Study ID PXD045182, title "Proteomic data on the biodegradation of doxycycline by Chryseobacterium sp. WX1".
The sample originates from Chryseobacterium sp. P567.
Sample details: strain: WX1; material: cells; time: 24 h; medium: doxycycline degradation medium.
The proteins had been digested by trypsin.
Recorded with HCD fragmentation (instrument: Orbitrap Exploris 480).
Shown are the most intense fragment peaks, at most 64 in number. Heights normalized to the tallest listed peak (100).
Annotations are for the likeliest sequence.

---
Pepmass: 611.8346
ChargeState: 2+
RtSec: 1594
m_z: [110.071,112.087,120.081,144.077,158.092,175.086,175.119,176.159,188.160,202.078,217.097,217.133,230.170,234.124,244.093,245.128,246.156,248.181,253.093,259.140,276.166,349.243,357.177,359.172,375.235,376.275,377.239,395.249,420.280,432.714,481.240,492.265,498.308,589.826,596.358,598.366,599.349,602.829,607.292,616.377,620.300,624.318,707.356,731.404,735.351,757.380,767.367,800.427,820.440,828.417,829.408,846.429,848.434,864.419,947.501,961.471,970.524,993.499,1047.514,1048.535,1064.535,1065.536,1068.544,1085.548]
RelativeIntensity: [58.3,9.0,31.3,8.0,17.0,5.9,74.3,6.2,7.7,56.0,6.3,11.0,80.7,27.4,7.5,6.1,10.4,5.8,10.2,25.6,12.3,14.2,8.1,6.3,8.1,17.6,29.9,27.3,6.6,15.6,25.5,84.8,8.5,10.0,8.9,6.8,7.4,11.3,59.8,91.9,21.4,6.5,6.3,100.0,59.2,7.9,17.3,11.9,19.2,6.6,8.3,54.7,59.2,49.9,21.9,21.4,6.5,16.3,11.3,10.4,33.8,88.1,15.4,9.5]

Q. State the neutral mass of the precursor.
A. Multiplying (m/z − 1.00728) by 2 gives a neutral mass of 1221.655 Da.

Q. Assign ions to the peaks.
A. 175.119 = y1 +R, 276.166 = y2 +T, 375.235 = y3 +V, 616.377 = y5 +QL, 731.404 = y6 +D, 846.429 = y7 +N[Deamidated], 377.239 = b1 +[TMT6plex]-F, 492.265 = b2 +N[Deamidated], 607.292 = b3 +D, 735.351 = b4 +Q, 848.434 = b5 +L, 947.501 = b6 +V, 158.092 = y1-NH3, 259.140 = y2-NH3, 598.366 = y5-H2O, 599.349 = y5-NH3, 828.417 = y7-H2O, 829.408 = y7-NH3, 349.243 = a1, 707.356 = a4, 820.440 = a5, 602.829 = p-H2O++, 244.093 = internal-DQ, 357.177 = internal-DQL, 112.087 = Imm-R-NH3, 120.081 = Imm-F, 230.170 = tag ion

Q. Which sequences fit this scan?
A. [TMT6plex]-FN[Deamidated]DQLVTR (confidence 0.99)